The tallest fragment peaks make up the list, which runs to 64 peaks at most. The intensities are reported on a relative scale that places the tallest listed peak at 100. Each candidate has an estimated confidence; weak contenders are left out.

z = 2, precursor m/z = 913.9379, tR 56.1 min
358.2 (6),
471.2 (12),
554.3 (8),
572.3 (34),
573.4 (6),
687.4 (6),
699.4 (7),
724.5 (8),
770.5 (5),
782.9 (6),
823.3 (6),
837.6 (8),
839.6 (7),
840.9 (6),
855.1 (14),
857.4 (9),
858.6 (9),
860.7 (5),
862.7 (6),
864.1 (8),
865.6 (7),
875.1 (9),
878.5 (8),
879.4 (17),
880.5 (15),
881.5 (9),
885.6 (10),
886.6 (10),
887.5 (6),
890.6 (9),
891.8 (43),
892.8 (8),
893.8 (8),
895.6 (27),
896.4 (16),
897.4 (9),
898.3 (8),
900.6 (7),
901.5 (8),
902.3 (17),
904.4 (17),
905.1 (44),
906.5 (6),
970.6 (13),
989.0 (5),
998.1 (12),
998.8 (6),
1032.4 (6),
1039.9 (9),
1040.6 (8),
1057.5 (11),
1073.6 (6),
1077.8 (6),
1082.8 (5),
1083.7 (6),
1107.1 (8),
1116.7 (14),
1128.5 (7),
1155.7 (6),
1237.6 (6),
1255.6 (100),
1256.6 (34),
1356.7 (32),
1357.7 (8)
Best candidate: DLELTPTSGTLC(+47.98)GSLSGK
ID confidence: very low, 35%
Alternatives: none of these - moderate, 65%
Observed mass: 1825.861 Da
Peak identities: b3 at 358.2, b4 at 471.2, b5-H2O at 554.3, b5 at 572.3, b5 isotope at 573.4, y7 at 699.4, b7 at 770.5, b8 at 857.4, precursor-H2O++ at 905.1, y10 at 970.6, y11 at 1057.5, b11 at 1128.5, y13-H2O at 1237.6, y13 at 1255.6, y13 isotope at 1256.6, y14 at 1356.7, y14 isotope at 1357.7

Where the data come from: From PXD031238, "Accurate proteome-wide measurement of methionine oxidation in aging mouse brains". The sample material stems from Mus musculus. Conditions of this sample: strain: C57BL/6; material: brain cortex. The proteins had been digested by trypsin. Peptides were fragmented with CID and the spectra were recorded on Orbitrap Fusion Lumos. Expect fragment mass errors of up to 0.5 m/z.